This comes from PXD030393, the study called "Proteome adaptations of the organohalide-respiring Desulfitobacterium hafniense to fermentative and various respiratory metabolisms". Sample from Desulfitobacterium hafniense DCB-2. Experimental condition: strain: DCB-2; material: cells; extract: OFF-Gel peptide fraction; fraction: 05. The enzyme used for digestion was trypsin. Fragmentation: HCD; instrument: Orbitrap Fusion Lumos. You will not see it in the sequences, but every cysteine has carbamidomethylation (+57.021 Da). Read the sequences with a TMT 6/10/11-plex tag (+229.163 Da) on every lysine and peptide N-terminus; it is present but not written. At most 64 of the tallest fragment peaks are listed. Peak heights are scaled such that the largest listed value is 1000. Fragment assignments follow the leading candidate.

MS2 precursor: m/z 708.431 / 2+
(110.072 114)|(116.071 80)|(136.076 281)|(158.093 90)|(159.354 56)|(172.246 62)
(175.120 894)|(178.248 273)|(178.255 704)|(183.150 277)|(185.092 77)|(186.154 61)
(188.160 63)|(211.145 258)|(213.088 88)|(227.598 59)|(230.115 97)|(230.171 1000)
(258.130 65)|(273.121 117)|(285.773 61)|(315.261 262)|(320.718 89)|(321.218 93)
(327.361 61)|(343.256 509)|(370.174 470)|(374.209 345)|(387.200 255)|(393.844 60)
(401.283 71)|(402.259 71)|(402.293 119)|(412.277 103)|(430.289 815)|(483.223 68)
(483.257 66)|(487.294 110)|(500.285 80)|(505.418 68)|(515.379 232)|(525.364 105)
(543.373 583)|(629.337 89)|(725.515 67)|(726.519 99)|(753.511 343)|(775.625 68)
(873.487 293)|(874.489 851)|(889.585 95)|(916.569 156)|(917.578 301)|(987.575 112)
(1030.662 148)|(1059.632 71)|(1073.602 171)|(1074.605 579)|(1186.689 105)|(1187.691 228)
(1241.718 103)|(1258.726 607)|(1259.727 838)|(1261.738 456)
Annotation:
ion	m/z
immonium Y	136.08
y1-NH3	158.09
y1	175.12
intact tag	230.17
y2-NH3	273.12
a1	315.26
b1	343.26
y3-NH3	370.17
internal-PIY	374.21
y3	387.20
a2	402.29
b2-H2O	412.28
b2	430.29
y4-NH3	483.26
internal-IPIY	487.29
y4	500.29
a3	515.38
b3-H2O	525.36
b3	543.37
a5	725.52
b5	753.51
y7	873.49
b6	916.57
y9	1073.60
Candidate: LSIPIYLPDR
How sure: 0.99
Lower-ranked matches: none
Formula: C64[13C]4H111N14[15N]O17; Theoretical neutral mass: 1414.8387 Da; Bond coverage: 7 of 9; Protein: S-layer domain protein (Dhaf_0491, B8FU09); Location: 652-661; Residues the ladder does not order: P4-I5, P8-D9